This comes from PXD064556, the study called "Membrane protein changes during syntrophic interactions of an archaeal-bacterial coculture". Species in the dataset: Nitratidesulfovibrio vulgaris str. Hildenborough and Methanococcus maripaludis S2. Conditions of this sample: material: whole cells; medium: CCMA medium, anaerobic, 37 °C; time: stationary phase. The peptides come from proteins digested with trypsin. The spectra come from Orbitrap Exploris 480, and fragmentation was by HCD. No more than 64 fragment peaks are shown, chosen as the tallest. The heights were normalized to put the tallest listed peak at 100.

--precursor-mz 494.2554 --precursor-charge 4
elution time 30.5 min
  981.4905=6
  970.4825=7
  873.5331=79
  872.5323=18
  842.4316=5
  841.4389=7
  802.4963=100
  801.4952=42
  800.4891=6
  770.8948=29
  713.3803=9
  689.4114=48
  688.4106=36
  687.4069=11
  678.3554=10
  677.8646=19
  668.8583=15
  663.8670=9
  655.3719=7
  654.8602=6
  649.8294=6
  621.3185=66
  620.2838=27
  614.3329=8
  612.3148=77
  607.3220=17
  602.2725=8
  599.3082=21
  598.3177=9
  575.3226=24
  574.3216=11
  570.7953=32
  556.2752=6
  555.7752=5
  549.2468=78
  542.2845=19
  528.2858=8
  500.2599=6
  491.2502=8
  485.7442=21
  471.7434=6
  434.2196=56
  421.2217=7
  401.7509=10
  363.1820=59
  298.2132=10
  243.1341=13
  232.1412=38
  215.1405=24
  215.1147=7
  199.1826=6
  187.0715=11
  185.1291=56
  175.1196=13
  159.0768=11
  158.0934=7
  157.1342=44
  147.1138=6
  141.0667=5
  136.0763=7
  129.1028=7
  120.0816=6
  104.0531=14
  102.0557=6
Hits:
1. LEGTFRHELGTLADAMGR, probability 99%
Modifications: none
Molecular formula: C84H136N26O27S
Explained intensity: 51%
Protein match: Methyl-accepting chemotaxis protein (DVU_1869, Q72AX1)
Order taken from the database: L1-E2, G3-H7
Fragment ions: 102.0557 (immonium E); 104.0531 (immonium M); 120.0816 (immonium F); 141.0667 (GT-H2O internal); 158.0934 (y1-NH3); 159.0768 (GT internal); 175.1196 (y1); 187.0715 (EG internal); 215.1147 (y2-NH3); 215.1405 (a2); 232.1412 (y2); 243.1341 (b2); 363.1820 (y3); 421.2217 (b7(2+)); 434.2196 (y4); 485.7442 (b8(2+)); 542.2845 (b9(2+)); 549.2468 (y5); 570.7953 (b10(2+)); 602.2725 (y6-H2O); 612.3148 (b11-H2O(2+)); 620.2838 (y6); 621.3185 (b11(2+)); 668.8583 (b12-H2O(2+)); 677.8646 (b12(2+)); 713.3803 (b13(2+)); 770.8948 (b14(2+)); 841.4389 (b7); 970.4825 (b8)
Apparently also in the isolation window: IALLENLAK [z=2] - 147.1138 (y1); 185.1291 (b2); 298.2132 (b3); 574.3216 (y5); 687.4069 (y6); 800.4891 (y7)